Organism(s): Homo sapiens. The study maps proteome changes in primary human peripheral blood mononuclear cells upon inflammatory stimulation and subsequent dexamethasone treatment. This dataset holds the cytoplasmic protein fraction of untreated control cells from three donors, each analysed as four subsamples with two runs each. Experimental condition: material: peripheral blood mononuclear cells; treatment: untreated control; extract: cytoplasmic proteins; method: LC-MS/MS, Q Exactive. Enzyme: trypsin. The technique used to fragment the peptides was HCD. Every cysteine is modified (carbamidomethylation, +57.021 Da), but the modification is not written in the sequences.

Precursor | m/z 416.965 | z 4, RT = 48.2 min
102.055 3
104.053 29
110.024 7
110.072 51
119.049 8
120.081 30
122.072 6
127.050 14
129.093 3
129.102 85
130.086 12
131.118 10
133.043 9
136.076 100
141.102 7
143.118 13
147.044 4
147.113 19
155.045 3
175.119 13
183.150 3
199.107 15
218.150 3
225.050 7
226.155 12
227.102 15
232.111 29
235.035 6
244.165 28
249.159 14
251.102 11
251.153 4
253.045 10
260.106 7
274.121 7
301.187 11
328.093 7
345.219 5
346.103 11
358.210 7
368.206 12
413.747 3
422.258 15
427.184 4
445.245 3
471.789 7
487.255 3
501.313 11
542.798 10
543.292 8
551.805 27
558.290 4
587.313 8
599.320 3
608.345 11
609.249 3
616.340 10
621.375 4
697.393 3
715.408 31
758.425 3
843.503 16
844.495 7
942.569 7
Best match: NGDYLCVKVDRTPK
Conf.: 99%
Explained intensity: 60%
Protein match: Eukaryotic translation initiation factor 3 subunit B (EIF3B, P55884)
Location: 522-535
Organism: Homo sapiens
Neutral mass: 1663.831 Da
Assignments:
147.11	y1
244.17	y2
501.31	y4
616.34	y5
715.41	y6
358.21	y6^2
843.50	y7
422.26	y7^2
942.57	y8
471.79	y8^2
551.81	y9^2
368.21	y9^3
608.35	y10^2
129.10	y1-H2O
130.09	y1-NH3
226.16	y2-H2O
599.32	y5-NH3
697.39	y6-H2O
413.75	y7-NH3^2
542.80	y9-H2O^2
543.29	y9-NH3^2
155.05	b2-NH3
199.11	int TP
232.11	int CV-CO
260.11	int CV
274.12	int LC
133.04	C(cam) immonium
136.08	Y immonium